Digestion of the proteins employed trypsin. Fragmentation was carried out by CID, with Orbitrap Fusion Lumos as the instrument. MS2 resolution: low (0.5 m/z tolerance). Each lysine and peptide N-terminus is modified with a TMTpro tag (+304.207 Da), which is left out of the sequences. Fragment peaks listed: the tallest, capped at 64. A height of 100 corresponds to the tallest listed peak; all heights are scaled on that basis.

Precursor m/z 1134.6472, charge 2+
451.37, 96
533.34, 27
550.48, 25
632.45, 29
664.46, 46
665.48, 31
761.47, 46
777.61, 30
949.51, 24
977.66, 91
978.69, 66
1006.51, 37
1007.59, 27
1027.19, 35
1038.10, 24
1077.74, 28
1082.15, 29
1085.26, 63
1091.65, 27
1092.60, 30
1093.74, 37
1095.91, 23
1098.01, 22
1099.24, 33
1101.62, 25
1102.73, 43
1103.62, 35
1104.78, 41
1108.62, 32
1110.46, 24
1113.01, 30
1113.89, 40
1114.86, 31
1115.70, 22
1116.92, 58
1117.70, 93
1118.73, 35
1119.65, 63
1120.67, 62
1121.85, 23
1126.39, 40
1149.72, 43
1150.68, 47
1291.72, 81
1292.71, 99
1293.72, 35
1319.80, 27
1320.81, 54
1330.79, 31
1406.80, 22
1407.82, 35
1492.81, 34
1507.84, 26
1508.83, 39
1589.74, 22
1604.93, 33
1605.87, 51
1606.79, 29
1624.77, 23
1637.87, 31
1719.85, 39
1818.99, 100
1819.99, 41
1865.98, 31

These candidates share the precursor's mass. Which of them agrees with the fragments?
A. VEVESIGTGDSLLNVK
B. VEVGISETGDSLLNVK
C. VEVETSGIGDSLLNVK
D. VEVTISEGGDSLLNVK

C, VEVETSGIGDSLLNVK. Counting the matched b and y ions gives 14 for A, 12 for B, 18 for C and 12 for D.

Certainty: 0.99
Peak identities: y1 (451.37), b2 (533.34), y2 (550.48), b3 (632.45), y3 (664.46), b4 (761.47), y4 (777.61), b6 (949.51), y6 (977.66), y6 M+1 (978.69), b7 (1006.51), b7 M+1 (1007.59), a8 (1091.65), y7 (1092.60), b8-H2O (1101.62), b8 (1119.65), y8 (1149.72), b10 (1291.72), y10 (1319.80), y11 (1406.80), y12 (1507.84), b13 (1604.93)